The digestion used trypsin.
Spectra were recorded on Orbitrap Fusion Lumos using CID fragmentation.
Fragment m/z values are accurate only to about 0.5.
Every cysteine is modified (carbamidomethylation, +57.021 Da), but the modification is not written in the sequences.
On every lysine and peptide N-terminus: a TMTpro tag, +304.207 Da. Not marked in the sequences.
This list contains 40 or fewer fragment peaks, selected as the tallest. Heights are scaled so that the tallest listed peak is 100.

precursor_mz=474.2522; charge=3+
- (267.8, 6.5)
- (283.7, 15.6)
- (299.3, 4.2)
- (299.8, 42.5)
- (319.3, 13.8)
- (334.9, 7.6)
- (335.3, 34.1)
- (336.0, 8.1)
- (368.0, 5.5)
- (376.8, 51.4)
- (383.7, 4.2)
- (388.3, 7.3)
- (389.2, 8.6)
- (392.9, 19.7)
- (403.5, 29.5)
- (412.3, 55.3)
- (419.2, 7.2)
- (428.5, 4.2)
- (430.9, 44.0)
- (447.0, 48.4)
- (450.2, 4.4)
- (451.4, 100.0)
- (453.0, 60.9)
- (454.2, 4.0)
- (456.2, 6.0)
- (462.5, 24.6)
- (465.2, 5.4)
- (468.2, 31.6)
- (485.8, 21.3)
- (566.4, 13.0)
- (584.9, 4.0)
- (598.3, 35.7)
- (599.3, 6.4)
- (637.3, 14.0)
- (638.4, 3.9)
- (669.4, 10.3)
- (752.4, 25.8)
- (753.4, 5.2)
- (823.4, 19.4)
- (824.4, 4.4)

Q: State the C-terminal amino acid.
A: K, lysine.

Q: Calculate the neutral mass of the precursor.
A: 1419.735 Da; that is (m/z − 1.00728) times 3.

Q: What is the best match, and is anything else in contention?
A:
1. NM(+15.99)ADAM(+15.99)K [firm]

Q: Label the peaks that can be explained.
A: 283.7 [b2²⁺], 299.8 [y2²⁺], 319.3 [b3²⁺], 335.3 [y3²⁺], 376.8 [b4²⁺], 383.7 [y4-H2O²⁺], 392.9 [y4²⁺], 403.5 [b5-H2O²⁺], 412.3 [b5²⁺], 419.2 [b1], 428.5 [y5²⁺], 451.4 [y1], 468.2 [precursor-H2O³⁺], 485.8 [b6²⁺], 566.4 [b2], 598.3 [y2], 599.3 [y2 isotope], 637.3 [b3], 638.4 [b3 isotope], 669.4 [y3], 752.4 [b4], 753.4 [b4 isotope], 823.4 [b5], 824.4 [b5 isotope]

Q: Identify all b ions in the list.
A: b1, b2, b3, b4, b5 and b6.

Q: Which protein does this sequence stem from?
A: ATP-citrate synthase (Acly, Q91V92), residues 545 to 551.

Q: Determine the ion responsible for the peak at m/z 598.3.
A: Assignment for m/z 598.3: y2, i.e. the last 2 residues (MK), charge 1+.